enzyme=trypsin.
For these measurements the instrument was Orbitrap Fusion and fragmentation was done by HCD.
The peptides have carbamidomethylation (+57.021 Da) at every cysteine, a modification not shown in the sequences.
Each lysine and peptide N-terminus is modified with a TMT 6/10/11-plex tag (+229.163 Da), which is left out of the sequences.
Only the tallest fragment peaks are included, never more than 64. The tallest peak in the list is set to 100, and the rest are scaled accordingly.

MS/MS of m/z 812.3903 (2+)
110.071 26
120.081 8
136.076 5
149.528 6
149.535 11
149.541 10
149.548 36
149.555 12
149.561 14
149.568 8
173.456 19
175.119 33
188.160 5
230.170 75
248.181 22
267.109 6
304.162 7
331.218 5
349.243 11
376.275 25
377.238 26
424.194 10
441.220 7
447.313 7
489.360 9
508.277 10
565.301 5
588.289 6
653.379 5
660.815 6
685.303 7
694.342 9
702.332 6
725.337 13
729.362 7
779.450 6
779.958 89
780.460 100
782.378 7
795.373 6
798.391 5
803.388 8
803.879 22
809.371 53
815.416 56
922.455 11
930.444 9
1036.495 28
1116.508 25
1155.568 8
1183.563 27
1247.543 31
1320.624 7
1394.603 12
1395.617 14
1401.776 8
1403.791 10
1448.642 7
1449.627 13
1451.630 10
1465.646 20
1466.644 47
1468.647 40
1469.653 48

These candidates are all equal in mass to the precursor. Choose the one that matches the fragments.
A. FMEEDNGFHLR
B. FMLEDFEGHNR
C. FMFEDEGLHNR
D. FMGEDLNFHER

FMGEDLNFHER, choice D.

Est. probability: 99%
Peaks accounted for:
- 175.119: y1 +R
- 304.162: y2 +E
- 441.220: y3 +H
- 588.289: y4 +F
- 702.332: y5 +N
- 815.416: y6 +L
- 930.444: y7 +D
- 1116.508: y9 +GE
- 1247.543: y10 +M
- 377.238: b1 +F
- 508.277: b2 +M
- 565.301: b3 +G
- 694.342: b4 +E
- 809.371: b5 +D
- 922.455: b6 +L
- 1036.495: b7 +N
- 1183.563: b8 +F
- 1320.624: b9 +H
- 660.815: b9++
- 725.337: b10++ +E
- 424.194: y3-NH3
- 685.303: y5-NH3
- 798.391: y6-NH3
- 349.243: a1
- 1155.568: a8
- 803.388: precursor-H2O++
- 803.879: precursor-NH3++
- 110.071: H immonium
- 120.081: F immonium
- 230.170: intact tag